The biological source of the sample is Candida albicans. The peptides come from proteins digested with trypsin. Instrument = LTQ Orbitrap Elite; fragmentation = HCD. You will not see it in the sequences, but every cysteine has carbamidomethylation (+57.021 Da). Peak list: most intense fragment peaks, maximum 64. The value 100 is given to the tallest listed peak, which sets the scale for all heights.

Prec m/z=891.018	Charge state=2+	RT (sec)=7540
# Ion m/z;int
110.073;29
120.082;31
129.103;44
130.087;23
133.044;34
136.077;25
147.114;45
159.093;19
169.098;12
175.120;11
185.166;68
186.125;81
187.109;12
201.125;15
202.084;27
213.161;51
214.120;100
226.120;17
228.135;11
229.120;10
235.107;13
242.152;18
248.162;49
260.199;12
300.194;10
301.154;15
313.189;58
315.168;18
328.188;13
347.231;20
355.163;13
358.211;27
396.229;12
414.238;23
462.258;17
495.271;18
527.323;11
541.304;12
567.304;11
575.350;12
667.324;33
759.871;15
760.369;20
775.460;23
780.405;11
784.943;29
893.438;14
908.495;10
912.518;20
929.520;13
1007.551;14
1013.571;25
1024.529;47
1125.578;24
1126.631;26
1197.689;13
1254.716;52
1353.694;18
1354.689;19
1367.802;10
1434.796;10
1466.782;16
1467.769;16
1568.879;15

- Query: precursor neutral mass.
  Computed: 1780.021 Da. Method: (m/z − 1.00728) × 2.

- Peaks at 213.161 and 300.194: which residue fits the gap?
  The peaks are 87.033 apart, matching serine (S) with residue mass 87.032.

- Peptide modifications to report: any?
  No modification to report.

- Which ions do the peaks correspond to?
  y1 at 147.114 | y2 at 248.162 | y3 at 347.231 | y4 at 462.258 | y5 at 575.350 | y7 at 775.460 | y8 at 912.518 | y9 at 1013.571 | y11 at 1197.689 | y12 at 1254.716 | y13 at 1367.802 | y15 at 1568.879 | y15++ at 784.943 | b2 at 213.161 | b3 at 300.194 | b4 at 414.238 | b5 at 527.323 | b14 at 1434.796 | y1-H2O at 129.103 | y1-NH3 at 130.087 | b4-H2O at 396.229 | b10-NH3++ at 495.271 | a2 at 185.166 | internal VS-H2O at 169.098 | internal VS at 187.109 | internal SI at 201.125 | internal SN at 202.084 | internal NL at 228.135 | internal LD at 229.120 | internal LGA at 242.152 | internal VSN at 301.154 | internal SNL at 315.168 | internal LDV at 328.188 | imm. H at 110.073

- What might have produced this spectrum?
  IVSNLGALTHSILDVTK (confident, 99%)
Probably mixed in: NVVLDLTPFLGDHPGGK/2 at m/z 889.98, with b2 at 214.120 | b3 at 313.189 | y4 at 358.211 | b5 at 541.304 | y7 at 667.324 | y8 at 780.405 | y10 at 1024.529 | y11 at 1125.578 | y13 at 1353.694 | y14 at 1466.782